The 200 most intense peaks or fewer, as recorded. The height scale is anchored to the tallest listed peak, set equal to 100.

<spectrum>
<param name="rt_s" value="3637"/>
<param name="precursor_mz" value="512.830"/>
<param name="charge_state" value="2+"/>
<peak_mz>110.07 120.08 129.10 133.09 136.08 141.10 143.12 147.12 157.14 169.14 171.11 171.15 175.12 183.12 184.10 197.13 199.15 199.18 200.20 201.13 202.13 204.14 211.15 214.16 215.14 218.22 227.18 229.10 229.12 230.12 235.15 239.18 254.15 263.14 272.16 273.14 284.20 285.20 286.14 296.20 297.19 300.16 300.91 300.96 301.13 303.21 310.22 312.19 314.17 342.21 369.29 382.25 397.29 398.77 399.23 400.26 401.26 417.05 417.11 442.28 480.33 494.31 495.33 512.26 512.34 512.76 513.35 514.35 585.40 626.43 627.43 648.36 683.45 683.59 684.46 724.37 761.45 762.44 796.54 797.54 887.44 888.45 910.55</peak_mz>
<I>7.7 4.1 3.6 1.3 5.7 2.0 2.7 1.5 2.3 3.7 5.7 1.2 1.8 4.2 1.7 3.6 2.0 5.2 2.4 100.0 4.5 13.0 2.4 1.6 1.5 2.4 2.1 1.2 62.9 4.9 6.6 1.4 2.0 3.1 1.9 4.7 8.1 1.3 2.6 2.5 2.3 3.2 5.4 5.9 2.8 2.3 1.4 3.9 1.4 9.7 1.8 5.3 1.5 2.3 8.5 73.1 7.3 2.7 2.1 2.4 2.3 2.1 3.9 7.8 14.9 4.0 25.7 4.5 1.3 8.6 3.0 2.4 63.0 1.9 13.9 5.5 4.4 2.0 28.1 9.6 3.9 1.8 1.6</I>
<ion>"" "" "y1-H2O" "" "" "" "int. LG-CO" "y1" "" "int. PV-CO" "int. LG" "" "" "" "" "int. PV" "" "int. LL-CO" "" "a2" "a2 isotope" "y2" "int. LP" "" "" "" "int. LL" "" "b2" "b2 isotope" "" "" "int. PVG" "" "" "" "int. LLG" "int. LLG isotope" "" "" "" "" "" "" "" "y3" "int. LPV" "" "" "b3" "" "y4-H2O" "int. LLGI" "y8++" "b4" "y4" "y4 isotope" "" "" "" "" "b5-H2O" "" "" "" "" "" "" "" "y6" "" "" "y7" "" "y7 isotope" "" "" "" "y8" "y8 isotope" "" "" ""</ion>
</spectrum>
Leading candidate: DLLGILPVGK - high, 99%
Formula: C48H85N11O13 | Matched intensity: 71% | Source protein: Uncharacterized protein (C122C_0534, A0A9Q3XT40) | Order not shown by the fragments: D1-L2

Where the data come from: Recorded for this sample: material: bacterial cells; medium: meat simulation medium; time: exponential growth phase. Peptides were produced with trypsin as the protease. Instrument = Q Exactive HF-X; fragmentation = HCD.